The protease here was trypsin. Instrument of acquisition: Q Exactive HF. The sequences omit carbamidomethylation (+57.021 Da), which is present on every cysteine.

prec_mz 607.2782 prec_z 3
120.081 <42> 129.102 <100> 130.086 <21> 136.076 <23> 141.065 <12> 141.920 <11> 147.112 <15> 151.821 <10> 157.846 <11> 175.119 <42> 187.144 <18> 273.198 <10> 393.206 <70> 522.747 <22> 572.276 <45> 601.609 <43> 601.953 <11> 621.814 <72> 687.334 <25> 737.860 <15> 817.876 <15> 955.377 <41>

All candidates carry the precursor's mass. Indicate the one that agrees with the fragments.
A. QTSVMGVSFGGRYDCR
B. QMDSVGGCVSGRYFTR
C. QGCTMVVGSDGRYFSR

Option C, QGCTMVVGSDGRYFSR. The counts of b and y ions that match are 1 for A, 1 for B and 8 for C.

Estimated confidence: secure, 99%
Marked peaks:
immonium F	120.081
immonium Y	136.076
y_1	175.119
y_6++	393.206
y_9++	522.747
y_4	572.276
parent-NH3+++	601.609
y_11++	621.814
y_12++	687.334
y_13++	737.860
y_14++	817.876